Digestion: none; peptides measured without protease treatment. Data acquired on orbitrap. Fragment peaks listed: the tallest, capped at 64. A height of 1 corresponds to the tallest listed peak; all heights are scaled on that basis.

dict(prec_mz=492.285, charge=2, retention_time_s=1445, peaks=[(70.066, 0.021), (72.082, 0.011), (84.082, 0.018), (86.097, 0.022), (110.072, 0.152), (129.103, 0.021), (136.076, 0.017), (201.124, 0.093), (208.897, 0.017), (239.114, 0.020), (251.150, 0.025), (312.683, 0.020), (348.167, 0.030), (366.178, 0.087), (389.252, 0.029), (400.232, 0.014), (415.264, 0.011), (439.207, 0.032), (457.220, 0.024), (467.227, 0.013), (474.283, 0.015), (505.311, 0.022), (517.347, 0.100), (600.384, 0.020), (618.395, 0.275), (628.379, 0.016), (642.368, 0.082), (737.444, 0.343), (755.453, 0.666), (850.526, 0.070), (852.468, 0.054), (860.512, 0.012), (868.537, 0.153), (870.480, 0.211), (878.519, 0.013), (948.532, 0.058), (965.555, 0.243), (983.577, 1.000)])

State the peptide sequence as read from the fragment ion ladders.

With a charge of 2+, the precursor at m/z 492.285 amounts to 982.555 Da as a neutral molecule.

The y series is read from the C-terminus and starts from water plus a proton (19.018):
y 389.252: +370.234 = residues left unassigned
y 517.347: +128.095 = K
y 618.395: +101.048 = T
y 755.453: +137.058 = H
y 868.537: +113.084 = L/I
What is left from the last y ion to MH+: 115.03 = D

The b ions, taken from the N-terminus, build up from a proton (1.007):
b 366.178: +365.171 = residues left unassigned
b 467.227: +101.049 = T
b 852.468: +385.241 = residues left unassigned
(MH+ - H2O) less the final b ion: 113.08 = L/I

Between the cleavages of b 852.468 and y 389.252, by the precursor mass: 257.15 = a gap (could be E + K, or R + T, in either order)

Result: DLHTK<257.15>L, incomplete where a mass is shown. Read L as L or I.

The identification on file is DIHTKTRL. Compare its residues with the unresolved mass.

257.15 = TR (calculated 257.149)
The whole peptide comes to 982.556 Da, against 982.555 measured.

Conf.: high, 99%
What each peak is: {"K-NH3 immonium": 84.082, "L/I immonium": 86.097, "H immonium": 110.072, "a2": 201.124, "int. HT": 239.114, "int. IH": 251.150, "b3-H2O": 348.167, "b3": 366.178, "y3": 389.252, "b4": 467.227, "y4": 517.347, "y5-H2O": 600.384, "y5": 618.395, "y6-H2O": 737.444, "y6": 755.453, "y7-H2O": 850.526, "b7": 852.468, "y7": 868.537}